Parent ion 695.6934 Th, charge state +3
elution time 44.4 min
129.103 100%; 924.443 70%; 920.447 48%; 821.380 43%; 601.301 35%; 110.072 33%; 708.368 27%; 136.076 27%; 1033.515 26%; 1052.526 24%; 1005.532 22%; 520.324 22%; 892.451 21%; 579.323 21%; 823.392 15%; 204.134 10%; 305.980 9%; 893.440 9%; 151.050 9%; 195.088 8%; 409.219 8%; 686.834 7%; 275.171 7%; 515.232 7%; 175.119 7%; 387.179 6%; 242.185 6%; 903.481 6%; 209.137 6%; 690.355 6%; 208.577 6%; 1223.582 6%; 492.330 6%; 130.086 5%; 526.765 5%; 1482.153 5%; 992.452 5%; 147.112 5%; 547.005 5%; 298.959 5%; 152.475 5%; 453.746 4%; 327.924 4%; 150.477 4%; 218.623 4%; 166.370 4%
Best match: RLSEDYGVLKTDEGIAYR, 0.99
Modified residues: none; Chemical formula: C91H145N25O31; Precursor mass error: +2.2 ppm; Bond coverage: 10 of 17; Protein: Peroxiredoxin-2 (PRDX2, P32119); Position in protein: 110-127; Species: Homo sapiens; Precursor neutral mass: 2084.058 Da; Order not fixed by the main ion series: R1-D5, Y6-G7, G14-I15, A16-Y17
Fragment assignments: y1 (175.119), y3 (409.219), y5 (579.323), y6 (708.368), y7 (823.392), y8 (924.443), y9 (1052.526), y9^2 (526.765), b5 (601.301), b7 (821.380), b8 (920.447), y6-H2O (690.355), a8 (892.451), internal-LK (242.185), Imm-Y (136.076)

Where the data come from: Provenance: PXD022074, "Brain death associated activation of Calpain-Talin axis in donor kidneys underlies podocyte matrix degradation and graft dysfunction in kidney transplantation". Sampled organism(s): Homo sapiens. The study asks whether proteolytic degradation of podocyte cytoskeletal proteins in kidneys donated after brain death relates to post-transplant graft dysfunction. Pooled donor kidney biopsies from suboptimal and good outcome groups were separated by SDS-PAGE, and gel lanes were cut into slices for protein topography and migration analysis (PROTOMAP). Each pool was run in two aliquot lanes. Conditions of this sample: run type: fraction series; material: kidney cortex biopsy, pooled; fraction: gel slice 19. The protein sample was treated with trypsin for digestion. Instrument = Q Exactive HF.